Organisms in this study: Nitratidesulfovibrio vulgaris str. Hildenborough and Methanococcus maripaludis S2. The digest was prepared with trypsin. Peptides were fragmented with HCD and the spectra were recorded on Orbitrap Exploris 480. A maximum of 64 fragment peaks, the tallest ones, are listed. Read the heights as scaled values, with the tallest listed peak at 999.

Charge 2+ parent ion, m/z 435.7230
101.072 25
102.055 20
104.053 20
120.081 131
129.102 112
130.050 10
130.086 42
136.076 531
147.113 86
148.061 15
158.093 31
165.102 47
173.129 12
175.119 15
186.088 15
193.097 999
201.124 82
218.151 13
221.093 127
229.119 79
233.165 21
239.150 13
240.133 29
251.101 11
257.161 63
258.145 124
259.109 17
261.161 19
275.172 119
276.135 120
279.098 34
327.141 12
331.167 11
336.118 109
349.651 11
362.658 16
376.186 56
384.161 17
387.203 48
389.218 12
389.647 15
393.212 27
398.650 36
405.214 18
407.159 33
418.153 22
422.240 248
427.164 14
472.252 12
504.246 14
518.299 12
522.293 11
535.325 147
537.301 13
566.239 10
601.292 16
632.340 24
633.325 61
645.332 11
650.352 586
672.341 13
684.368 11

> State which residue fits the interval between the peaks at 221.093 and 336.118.
The two peaks differ by 115.025; this matches aspartate (D), residue mass 115.027.

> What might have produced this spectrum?
1. GYDIFQK (confidence 99%)

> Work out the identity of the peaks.
101.07 -> imm. Q, 120.08 -> imm. F, 129.10 -> y1-H2O, 130.09 -> y1-NH3, 136.08 -> imm. Y, 147.11 -> y1, 193.10 -> a2, 201.12 -> int(DI-CO), 221.09 -> b2, 229.12 -> int(DI), 233.17 -> int(IF-CO), 251.10 -> int(YD-CO), 257.16 -> y2-H2O, 258.15 -> y2-NH3, 261.16 -> int(IF), 275.17 -> y2, 276.14 -> int(FQ), 279.10 -> int(YD), 336.12 -> b3, 376.19 -> int(DIF), 389.22 -> int(IFQ), 405.21 -> y3-NH3, 422.24 -> y3, 504.25 -> int(DIFQ), 518.30 -> y4-NH3, 535.33 -> y4, 632.34 -> y5-H2O, 633.33 -> y5-NH3, 650.35 -> y5

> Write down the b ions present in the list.
b2 and b3.

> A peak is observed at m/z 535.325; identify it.
m/z 535.325 is y4: the last 4 residues (IFQK), charge 1+.

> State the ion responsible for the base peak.
m/z 193.097: a2, the first 2 residues (GY), charge 1+, minus CO.

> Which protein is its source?
Dihydroorotate dehydrogenase (pyrD, Q6M033, Methanococcus maripaludis), residues 273 to 279.